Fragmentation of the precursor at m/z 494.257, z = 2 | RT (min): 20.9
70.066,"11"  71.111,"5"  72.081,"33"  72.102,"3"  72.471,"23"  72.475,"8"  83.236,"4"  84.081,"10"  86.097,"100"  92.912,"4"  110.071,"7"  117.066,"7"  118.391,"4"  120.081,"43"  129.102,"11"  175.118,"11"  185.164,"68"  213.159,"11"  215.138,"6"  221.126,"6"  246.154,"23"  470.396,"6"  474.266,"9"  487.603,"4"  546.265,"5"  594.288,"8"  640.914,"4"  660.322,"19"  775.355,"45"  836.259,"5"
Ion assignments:
* 175.12 = y1
* 246.15 = y2
* 474.27 = y4
* 660.32 = y6
* 775.36 = y7
* 213.16 = b2
* 185.16 = a2
* 72.08 = imm. V
* 86.10 = imm. L/I
Assignment: LVDGEVEAR
Estimated confidence: 99%
PTMs: none; Monoisotopic mass: 986.5033 Da; Backbone bonds with an ion: 5 of 8; Protein's organism: Nitrospira moscoviensis; Measured neutral mass: 986.499 Da; Order not fixed by the main ion series: L1-V2, G4-E5, V6-E7

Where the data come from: Derived from Nitrospira moscoviensis. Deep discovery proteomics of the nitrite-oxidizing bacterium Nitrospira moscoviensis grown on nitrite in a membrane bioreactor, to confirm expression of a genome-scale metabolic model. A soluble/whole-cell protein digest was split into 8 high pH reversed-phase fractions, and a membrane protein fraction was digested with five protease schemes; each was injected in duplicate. Proteins were proteolysed with trypsin. Spectra from Q Exactive.